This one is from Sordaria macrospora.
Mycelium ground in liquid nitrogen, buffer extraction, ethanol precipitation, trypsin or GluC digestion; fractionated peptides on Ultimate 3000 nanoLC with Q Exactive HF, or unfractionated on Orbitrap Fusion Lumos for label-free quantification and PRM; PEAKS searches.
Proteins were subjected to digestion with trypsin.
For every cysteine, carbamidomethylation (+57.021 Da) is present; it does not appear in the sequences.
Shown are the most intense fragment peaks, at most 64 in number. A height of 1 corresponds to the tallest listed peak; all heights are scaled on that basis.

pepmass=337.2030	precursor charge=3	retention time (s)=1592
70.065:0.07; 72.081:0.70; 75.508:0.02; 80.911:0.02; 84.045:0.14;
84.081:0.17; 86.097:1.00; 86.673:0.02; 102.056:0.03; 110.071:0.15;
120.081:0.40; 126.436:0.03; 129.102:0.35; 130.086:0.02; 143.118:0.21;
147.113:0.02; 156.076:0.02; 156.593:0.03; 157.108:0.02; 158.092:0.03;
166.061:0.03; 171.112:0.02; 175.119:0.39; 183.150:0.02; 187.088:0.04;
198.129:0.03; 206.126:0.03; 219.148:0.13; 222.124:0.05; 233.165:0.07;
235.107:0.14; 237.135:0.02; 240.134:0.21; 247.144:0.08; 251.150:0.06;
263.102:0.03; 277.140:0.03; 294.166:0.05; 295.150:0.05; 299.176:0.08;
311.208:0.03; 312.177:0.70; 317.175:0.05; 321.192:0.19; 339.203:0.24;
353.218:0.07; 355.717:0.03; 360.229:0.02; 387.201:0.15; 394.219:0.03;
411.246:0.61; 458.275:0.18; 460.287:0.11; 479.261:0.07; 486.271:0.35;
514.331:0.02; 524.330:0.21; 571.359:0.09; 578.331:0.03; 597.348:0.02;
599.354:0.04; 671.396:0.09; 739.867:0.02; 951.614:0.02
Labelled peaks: 86.097 imm. L/I; 312.177 y2; 72.081 imm. V; 411.246 y3; 120.081 imm. F; 175.119 y1; 486.271 b4; 339.203 b3; 524.330 y4; 240.134 b2; 321.192 b3-H2O; 458.275 a4; 84.081 imm. K-NH3; 110.071 imm. H; 84.045 a1; 219.148 internal VF-CO; 671.396 y5; 571.359 a5; 247.144 internal VF; 294.166 y2-H2O; 222.124 b2-H2O; 295.150 y2-NH3; 599.354 b5; 156.593 y2 2+; 158.092 y1-NH3; 311.208 a3; 394.219 y3-NH3; 206.126 y3 2+; 237.135 internal VH; 157.108 y1-H2O; 360.229 internal VFL
Best hit: [Gln->pyro-Glu]-QKVFLVHR (99%)
Chemical formula: C48H76N14O10
Calculated mass: 1008.5869 Da
Precursor mass error: +0.3 ppm
Bond coverage: 6 of 7
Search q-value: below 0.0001
Taxon: Sordaria macrospora
Residues whose order the peaks leave open: Q1-K2